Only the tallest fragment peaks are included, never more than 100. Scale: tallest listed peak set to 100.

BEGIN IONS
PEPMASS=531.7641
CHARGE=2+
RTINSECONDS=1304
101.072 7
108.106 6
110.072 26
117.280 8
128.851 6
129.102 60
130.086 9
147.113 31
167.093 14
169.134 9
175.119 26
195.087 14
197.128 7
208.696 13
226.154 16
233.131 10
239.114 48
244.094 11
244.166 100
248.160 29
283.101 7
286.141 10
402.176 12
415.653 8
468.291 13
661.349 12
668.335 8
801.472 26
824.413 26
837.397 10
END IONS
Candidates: {"THYAVQDTK": "firm"}
Chemical formula: C46H71N13O16
Matched intensity: 45%
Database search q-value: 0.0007
Protein: Phospholipid-transporting ATPase IH (ATP11A, P98196)
Position in protein: 191-199
Organism: Homo sapiens
Residues whose order the peaks leave open: T1-H2, A4-D7
Assigned peaks: 129.102 [y1-H2O] | 239.114 [b2] | 147.113 [y1] | 248.160 [y2] | 110.072 [imm(H)] | 824.413 [y7] | 402.176 [b3] | 661.349 [y6] | 130.086 [y1-NH3] | 101.072 [imm(Q)]

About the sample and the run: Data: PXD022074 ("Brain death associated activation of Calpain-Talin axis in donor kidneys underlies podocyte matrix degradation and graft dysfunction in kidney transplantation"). organism=Homo sapiens. Recorded for this sample: run type: fraction series; material: kidney cortex biopsy, pooled; fraction: gel slice 07. Cleaved with trypsin. These spectra were measured on Q Exactive HF.